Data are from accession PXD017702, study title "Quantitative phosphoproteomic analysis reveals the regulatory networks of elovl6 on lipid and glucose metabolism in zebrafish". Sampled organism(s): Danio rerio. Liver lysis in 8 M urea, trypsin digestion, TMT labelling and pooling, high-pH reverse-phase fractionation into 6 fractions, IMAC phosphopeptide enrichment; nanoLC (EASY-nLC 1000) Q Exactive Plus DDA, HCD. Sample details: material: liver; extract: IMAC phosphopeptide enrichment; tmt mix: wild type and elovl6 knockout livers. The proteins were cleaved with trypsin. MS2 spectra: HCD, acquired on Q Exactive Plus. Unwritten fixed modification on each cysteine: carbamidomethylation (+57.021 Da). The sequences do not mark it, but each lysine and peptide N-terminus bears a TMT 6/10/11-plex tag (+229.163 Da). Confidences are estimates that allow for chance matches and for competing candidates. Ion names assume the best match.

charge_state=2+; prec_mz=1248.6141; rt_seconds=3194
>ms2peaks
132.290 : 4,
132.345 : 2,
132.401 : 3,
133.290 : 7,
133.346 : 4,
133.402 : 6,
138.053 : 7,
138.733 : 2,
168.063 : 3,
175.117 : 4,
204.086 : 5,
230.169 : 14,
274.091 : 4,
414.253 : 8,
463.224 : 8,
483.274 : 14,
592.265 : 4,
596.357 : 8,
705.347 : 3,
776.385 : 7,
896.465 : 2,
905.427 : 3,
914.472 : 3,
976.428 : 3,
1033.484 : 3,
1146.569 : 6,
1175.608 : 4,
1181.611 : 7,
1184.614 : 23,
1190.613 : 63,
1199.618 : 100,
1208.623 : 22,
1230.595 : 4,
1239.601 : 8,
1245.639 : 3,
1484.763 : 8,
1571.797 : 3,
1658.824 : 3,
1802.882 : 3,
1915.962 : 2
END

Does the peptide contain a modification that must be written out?
Yes, modified as follows: phosphorylation on S3.

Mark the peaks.
175.117 (y(1)), 230.169 (intact tag), 414.253 (b(2)), 463.224 (y(4)), 483.274 (b(3)-H3PO4), 592.265 (y(5)), 596.357 (b(4)-H3PO4), 705.347 (y(6)), 776.385 (y(7)), 905.427 (y(8)), 914.472 (b(8)-H3PO4), 1033.484 (y(9)), 1146.569 (y(10)), 1199.618 (prec-H3PO4^2+), 1239.601 (prec-H2O^2+), 1245.639 (y(11)), 1484.763 (y(14)), 1571.797 (y(15)), 1658.824 (y(16)), 1802.882 (y(18)), 1915.962 (y(19))

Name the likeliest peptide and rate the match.
* PSS(+79.97)LGSSSPAAVLQEALENSSR, probability 95%

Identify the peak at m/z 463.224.
m/z 463.224, ion y(4), the last 4 residues (NSSR), charge 1+.

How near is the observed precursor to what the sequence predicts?
Calculation gives m/z 1248.6127, hence an error of +1.2 ppm.

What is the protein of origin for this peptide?
Nuclear pore complex protein Nup155 (nup155, Q7ZW07), residues 2 to 23.